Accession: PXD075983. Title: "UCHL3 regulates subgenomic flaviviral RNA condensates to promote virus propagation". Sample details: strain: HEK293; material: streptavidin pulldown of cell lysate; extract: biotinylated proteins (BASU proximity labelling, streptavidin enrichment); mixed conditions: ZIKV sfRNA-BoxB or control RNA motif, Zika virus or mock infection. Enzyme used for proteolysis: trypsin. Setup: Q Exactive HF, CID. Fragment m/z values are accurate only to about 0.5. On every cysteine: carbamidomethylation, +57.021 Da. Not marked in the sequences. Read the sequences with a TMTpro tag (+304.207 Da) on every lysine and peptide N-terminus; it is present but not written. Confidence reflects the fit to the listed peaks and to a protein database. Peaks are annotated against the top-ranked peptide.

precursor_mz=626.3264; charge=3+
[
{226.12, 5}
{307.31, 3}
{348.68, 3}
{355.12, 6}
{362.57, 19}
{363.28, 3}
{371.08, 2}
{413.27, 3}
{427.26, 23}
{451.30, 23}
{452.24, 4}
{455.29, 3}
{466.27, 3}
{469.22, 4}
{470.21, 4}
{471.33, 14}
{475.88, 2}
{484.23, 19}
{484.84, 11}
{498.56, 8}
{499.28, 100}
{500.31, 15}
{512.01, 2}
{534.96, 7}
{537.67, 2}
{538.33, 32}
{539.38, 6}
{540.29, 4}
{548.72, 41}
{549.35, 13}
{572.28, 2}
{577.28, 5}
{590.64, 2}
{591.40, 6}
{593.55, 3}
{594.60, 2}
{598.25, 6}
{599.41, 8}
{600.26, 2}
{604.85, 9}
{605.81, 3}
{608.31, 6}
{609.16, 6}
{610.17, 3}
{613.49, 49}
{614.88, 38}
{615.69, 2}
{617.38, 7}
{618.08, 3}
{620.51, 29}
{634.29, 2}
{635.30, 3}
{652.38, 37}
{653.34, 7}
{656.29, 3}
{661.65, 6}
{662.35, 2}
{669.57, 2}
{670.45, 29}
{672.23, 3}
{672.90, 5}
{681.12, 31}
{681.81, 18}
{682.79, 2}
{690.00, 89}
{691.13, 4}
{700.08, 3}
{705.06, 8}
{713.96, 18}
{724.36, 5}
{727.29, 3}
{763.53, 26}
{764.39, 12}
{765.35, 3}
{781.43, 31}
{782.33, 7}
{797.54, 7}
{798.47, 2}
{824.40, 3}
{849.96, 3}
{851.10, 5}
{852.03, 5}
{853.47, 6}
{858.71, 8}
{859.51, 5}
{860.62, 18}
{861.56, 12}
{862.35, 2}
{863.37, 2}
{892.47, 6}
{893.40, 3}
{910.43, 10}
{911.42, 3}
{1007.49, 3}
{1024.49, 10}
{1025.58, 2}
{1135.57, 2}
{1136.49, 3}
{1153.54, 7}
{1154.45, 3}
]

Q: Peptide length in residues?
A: The peptide is 11 residues long.

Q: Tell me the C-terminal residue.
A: Lysine, i.e. K.

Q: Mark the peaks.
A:
y1: 451.30
y2: 538.33
y3: 652.38
y4: 781.43
y5: 910.43
y6: 1024.49
y7: 1153.54
y7++: 577.28
y9++: 690.00
b2: 499.28
b4: 724.36
b4++: 362.57
b5: 853.47
b5++: 427.26
b6++: 484.23
b7++: 548.72
b8++: 613.49
b9++: 670.45
b10++: 713.96
b10-H2O++: 705.06
a2: 471.33
parent-H2O+++: 620.51
y1 isotope: 452.24
b2 isotope: 500.31
y2 isotope: 539.38
y3 isotope: 653.34
y4 isotope: 782.33
y5 isotope: 911.42
y6 isotope: 1025.58
y7 isotope: 1154.45

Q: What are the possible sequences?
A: GHPQENEENSK [almost certain, 99%]